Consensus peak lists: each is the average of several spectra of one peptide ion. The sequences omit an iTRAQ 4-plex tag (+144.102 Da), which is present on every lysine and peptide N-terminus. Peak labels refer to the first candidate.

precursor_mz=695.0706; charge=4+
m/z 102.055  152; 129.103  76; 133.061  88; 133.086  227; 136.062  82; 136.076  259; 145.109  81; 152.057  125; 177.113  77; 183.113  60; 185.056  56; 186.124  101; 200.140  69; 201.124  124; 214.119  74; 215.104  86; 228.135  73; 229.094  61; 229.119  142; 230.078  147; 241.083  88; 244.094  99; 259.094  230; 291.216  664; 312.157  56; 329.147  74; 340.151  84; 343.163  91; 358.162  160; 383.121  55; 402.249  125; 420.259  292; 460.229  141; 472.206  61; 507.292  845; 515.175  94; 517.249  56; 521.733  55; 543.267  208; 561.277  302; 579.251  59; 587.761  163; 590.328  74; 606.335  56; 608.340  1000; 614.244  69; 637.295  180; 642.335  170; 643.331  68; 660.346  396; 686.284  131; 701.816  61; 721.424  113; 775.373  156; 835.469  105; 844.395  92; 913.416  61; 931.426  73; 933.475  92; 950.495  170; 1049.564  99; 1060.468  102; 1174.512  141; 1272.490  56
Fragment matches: 291.22: y1, 420.26: y2, 507.29: y3, 608.34: y4, 721.42: y5, 835.47: y6, 950.50: y7, 1049.56: y8, 460.23: b3, 561.28: b4, 660.35: b5, 775.37: b6, 1272.49: b10, 402.25: y2-H2O, 590.33: y4-H2O, 933.48: y7-NH3, 543.27: b4-H2O, 642.34: b5-H2O, 844.40: b7-H3PO4, 931.43: b8-H3PO4, 1060.47: b9-H3PO4, 1174.51: b10-H3PO4, 183.11: internal-TV-H2O, 186.12: internal-NV-CO, 200.14: internal-NL-CO, 201.12: internal-TV, 214.12: internal-NV, 215.10: internal-VD, 228.14: internal-NL, 229.12: internal-VE, 230.08: internal-DN, 241.08: internal-EE-H2O, 244.09: internal-EN, 259.09: internal-EE, 329.15: internal-VDN, 340.15: internal-VEE-H2O, 343.16: internal-ENV, 358.16: internal-VEE, 472.21: internal-ENVE, 102.06: E immonium, 145.11: intact tag, 643.33: b5-H2O 13C
First choice: NSNTVDS(+79.97)SENVEEVVDNLTSEK (60%) / NSNTVDSS(+79.97)ENVEEVVDNLTSEK (40%)

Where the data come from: The origin of the sample is Plasmodium falciparum. Fragment ions were generated by HCD.